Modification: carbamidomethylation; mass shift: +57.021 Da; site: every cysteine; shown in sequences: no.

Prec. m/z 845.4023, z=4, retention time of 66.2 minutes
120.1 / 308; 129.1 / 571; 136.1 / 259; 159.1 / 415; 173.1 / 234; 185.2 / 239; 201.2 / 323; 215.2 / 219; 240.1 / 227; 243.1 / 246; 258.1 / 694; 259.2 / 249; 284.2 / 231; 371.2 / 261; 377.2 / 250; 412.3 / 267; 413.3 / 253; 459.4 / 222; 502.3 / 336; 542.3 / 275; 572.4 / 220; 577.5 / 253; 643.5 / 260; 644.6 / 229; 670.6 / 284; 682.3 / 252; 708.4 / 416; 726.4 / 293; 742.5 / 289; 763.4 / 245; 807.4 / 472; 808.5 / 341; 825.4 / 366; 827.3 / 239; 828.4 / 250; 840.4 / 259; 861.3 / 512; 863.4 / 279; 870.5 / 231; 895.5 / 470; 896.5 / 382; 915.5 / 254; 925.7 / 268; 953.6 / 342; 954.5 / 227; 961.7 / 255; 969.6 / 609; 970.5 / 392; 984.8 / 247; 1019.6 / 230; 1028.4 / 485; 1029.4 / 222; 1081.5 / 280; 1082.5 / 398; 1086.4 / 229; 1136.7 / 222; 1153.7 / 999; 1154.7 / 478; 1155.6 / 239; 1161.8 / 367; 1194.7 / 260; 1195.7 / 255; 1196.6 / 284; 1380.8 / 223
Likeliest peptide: LHSEDGSVQEELSIEKWNTDSVEEFLTEK (90%)
Molecular formula: C146H224N36O56
Theoretical neutral mass: 3377.5787 Da
Mass error: +0.4 ppm
Share of listed intensity explained: 29%
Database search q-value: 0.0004
Residues the ladder does not order: L1-S7, E11-L12, S13-E15, K16-T19, S21-V22, E23-L26, T27-K29
Peaks accounted for:
120.1 / 308 (imm F); 129.1 / 571 (y1-H2O); 136.1 / 259 (unassigned); 159.1 / 415 (imm W); 173.1 / 234 (unassigned); 185.2 / 239 (unassigned); 201.2 / 323 (unassigned); 215.2 / 219 (unassigned); 240.1 / 227 (unassigned); 243.1 / 246 (unassigned); 258.1 / 694 (unassigned); 259.2 / 249 (unassigned); 284.2 / 231 (unassigned); 371.2 / 261 (unassigned); 377.2 / 250 (y3); 412.3 / 267 (unassigned); 413.3 / 253 (unassigned); 459.4 / 222 (unassigned); 502.3 / 336 (unassigned); 542.3 / 275 (unassigned); 572.4 / 220 (unassigned); 577.5 / 253 (unassigned); 643.5 / 260 (unassigned); 644.6 / 229 (unassigned); 670.6 / 284 (unassigned); 682.3 / 252 (unassigned); 708.4 / 416 (unassigned); 726.4 / 293 (b7); 742.5 / 289 (unassigned); 763.4 / 245 (unassigned); 807.4 / 472 (b8-H2O); 808.5 / 341 (unassigned); 825.4 / 366 (b8); 827.3 / 239 (b15 2+); 828.4 / 250 (unassigned); 840.4 / 259 (unassigned); 861.3 / 512 (unassigned); 863.4 / 279 (y14 2+); 870.5 / 231 (unassigned); 895.5 / 470 (y7); 896.5 / 382 (unassigned); 915.5 / 254 (unassigned); 925.7 / 268 (unassigned); 953.6 / 342 (b9); 954.5 / 227 (b9 13C); 961.7 / 255 (unassigned); 969.6 / 609 (unassigned); 970.5 / 392 (unassigned); 984.8 / 247 (y16 2+ or b17 2+); 1019.6 / 230 (unassigned); 1028.4 / 485 (y17 2+); 1029.4 / 222 (unassigned); 1081.5 / 280 (y9); 1082.5 / 398 (b10); 1086.4 / 229 (unassigned); 1136.7 / 222 (unassigned); 1153.7 / 999 (unassigned); 1154.7 / 478 (unassigned); 1155.6 / 239 (unassigned); 1161.8 / 367 (unassigned); 1194.7 / 260 (unassigned); 1195.7 / 255 (unassigned); 1196.6 / 284 (y10); 1380.8 / 223 (unassigned)

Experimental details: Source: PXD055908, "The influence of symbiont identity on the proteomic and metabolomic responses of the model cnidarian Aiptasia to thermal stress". Species: Exaiptasia diaphana. The sample: material: host tissue fraction (symbionts removed). The digestion used trypsin. Instrument = Orbitrap Fusion Lumos; fragmentation = HCD. Fragment m/z values are accurate only to about 0.5.